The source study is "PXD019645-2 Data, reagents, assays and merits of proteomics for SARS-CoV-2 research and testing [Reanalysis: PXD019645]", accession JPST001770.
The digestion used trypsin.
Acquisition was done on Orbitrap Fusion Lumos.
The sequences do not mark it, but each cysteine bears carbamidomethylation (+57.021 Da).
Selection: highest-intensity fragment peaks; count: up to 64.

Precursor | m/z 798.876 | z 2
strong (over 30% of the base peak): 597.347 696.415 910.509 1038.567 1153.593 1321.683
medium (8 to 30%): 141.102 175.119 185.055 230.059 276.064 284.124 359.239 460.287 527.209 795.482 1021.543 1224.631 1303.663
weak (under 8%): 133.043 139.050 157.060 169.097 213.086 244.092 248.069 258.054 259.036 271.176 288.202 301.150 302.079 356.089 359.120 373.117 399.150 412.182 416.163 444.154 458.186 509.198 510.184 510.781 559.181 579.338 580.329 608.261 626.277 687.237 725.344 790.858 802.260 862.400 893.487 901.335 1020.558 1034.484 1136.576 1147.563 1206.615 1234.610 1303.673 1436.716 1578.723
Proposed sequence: CDPADQDVVHTALR, probability 0.99
Chemical formula: C65H105N21O24S; Share of listed intensity explained: 87%; Observed mass: 1595.737 Da
Marked peaks:
175.119 → y1
288.202 → y2
359.239 → y3
460.287 → y4
597.347 → y5
696.415 → y6
795.482 → y7
910.509 → y8
1038.567 → y9
1153.593 → y10
1224.631 → y11
1321.683 → y12
1436.716 → y13
276.064 → b2
373.117 → b3
444.154 → b4
559.181 → b5
687.237 → b6
802.260 → b7
901.335 → b8
271.176 → y2-NH3
579.338 → y5-H2O
893.487 → y8-NH3
1020.558 → y9-H2O
1021.543 → y9-NH3
510.781 → y9-H2O++
1136.576 → y10-NH3
1206.615 → y11-H2O
1303.673 → y12-H2O
258.054 → b2-H2O
133.043 → a1
248.069 → a2
141.102 → PA-CO internal
169.097 → PA internal
213.086 → DP internal
244.092 → DQ internal
284.124 → DPA internal
359.120 → DQD internal
399.150 → DPAD internal
412.182 → PADQ internal
458.186 → DQDV internal
527.209 → PADQD internal
626.277 → PADQDV internal